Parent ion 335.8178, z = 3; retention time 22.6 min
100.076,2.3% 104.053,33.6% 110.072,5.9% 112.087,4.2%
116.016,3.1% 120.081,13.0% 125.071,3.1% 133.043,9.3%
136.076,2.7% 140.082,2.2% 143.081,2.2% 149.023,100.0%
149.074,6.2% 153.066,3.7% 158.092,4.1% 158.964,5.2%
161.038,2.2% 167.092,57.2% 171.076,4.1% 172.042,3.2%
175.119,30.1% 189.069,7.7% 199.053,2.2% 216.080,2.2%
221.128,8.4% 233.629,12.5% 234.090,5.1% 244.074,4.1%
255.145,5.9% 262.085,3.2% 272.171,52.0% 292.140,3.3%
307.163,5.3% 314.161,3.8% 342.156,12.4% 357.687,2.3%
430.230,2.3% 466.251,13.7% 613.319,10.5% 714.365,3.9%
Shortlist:
1. MC[+57.0215]TFH[+57.0215]PR [90%]
Mods: carbamidomethylation on C2 and carbamidomethylation on H5; Precursor error: -0.5 ppm; Bond coverage: 6 of 6; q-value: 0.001; Protein match: Plasma kallikrein (Klkb1, P26262); Protein positions: 50-56; Species: Mus musculus
Explained peaks:
100.076,2.3%[n/a] 104.053,33.6%[imm M] 110.072,5.9%[imm H] 112.087,4.2%[imm R-NH3]
116.016,3.1%[n/a] 120.081,13.0%[imm F] 125.071,3.1%[n/a] 133.043,9.3%[imm C(cam)]
136.076,2.7%[n/a] 140.082,2.2%[n/a] 143.081,2.2%[n/a] 149.023,100.0%[n/a]
149.074,6.2%[n/a] 153.066,3.7%[n/a] 158.092,4.1%[y1-NH3] 158.964,5.2%[n/a]
161.038,2.2%[n/a] 167.092,57.2%[n/a] 171.076,4.1%[n/a] 172.042,3.2%[n/a]
175.119,30.1%[y1] 189.069,7.7%[n/a] 199.053,2.2%[n/a] 216.080,2.2%[n/a]
221.128,8.4%[n/a] 233.629,12.5%[y3++] 234.090,5.1%[int(C[+57.0215]T-CO)] 244.074,4.1%[int(C[+57.0215]T-H2O)]
255.145,5.9%[y2-NH3] 262.085,3.2%[int(C[+57.0215]T)] 272.171,52.0%[y2] 292.140,3.3%[y6+++]
307.163,5.3%[y4++] 314.161,3.8%[int(FH[+57.0215]-CO)] 342.156,12.4%[int(FH[+57.0215])] 357.687,2.3%[y5++]
430.230,2.3%[n/a] 466.251,13.7%[y3] 613.319,10.5%[y4] 714.365,3.9%[y5]

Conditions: Derived from Mus musculus. Experimental condition: strain: CD1; material: plasma; extract: heparin-bound fraction; health: normal pancreas. The digesting enzyme was trypsin. Acquired on Q Exactive.